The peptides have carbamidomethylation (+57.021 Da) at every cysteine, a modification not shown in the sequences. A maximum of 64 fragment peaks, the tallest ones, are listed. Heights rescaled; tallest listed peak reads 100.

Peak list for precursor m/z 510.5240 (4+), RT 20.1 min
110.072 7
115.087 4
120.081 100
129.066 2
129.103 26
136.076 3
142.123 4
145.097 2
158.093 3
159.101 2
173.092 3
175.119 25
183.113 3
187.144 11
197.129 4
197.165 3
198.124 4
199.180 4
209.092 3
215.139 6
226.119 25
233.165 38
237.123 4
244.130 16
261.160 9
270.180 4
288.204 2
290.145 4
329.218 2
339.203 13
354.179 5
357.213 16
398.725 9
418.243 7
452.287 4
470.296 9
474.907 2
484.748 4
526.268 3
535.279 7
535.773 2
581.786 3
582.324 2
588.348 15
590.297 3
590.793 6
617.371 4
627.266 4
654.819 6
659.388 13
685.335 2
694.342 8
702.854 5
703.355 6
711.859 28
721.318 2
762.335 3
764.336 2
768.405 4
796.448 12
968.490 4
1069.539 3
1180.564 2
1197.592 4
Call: FLDKLPQQTGDHAGIKDR, probability 99%
Intensity explained: 77% | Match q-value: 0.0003 | From protein: Stimulator of interferon genes protein (STING1, Q86WV6) | Protein's organism: Homo sapiens | Measured neutral mass: 2038.067 Da
Fragment ions:
- y1 +R, 175.12
- y2 +D, 290.15
- y3 +K, 418.24
- y5 +GI, 588.35
- y6 +A, 659.39
- y7 +H, 796.45
- y7 2+, 398.73
- y9 +GD, 968.49
- y9 2+, 484.75
- y10 +T, 1069.54
- y10 2+, 535.28
- y11 +Q, 1197.59
- y13 2+ +PQ, 711.86
- y13 3+, 474.91
- y14 2+ +L, 768.41
- b2 +FL, 261.16
- b5 +DKL, 617.37
- y1-NH3, 158.09
- y10-H2O 2+, 526.27
- y11-NH3, 1180.56
- y11-H2O 2+, 590.30
- y11-NH3 2+, 590.79
- y12-NH3 2+, 654.82
- y13-H2O 2+, 702.85
- y13-NH3 2+, 703.36
- b4-NH3 2+, 244.13
- a2, 233.17
- internal-AG, 129.07
- internal-PQ-CO, 198.12
- internal-PQ, 226.12
- internal-LPQ, 339.20
- internal-PQQ, 354.18
- internal-LDK, 357.21
- internal-LDKL, 470.30
- Imm-H, 110.07
- Imm-F, 120.08

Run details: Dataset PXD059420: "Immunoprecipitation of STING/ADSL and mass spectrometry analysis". This one is from Homo sapiens. Anti-Flag immunoprecipitation with Flag peptide elution, SDS-PAGE with Coomassie staining, in-gel trypsin digestion (GluC for the kinase assay), LC-MS/MS on an Orbitrap Elite. Experimental condition: strain: BT-549; material: cells; genotype: Flag-STING expression; treatment: anti-Flag immunoprecipitation. Protease for the digest: trypsin. The instrument was LTQ Orbitrap Elite, and the fragmentation method was HCD.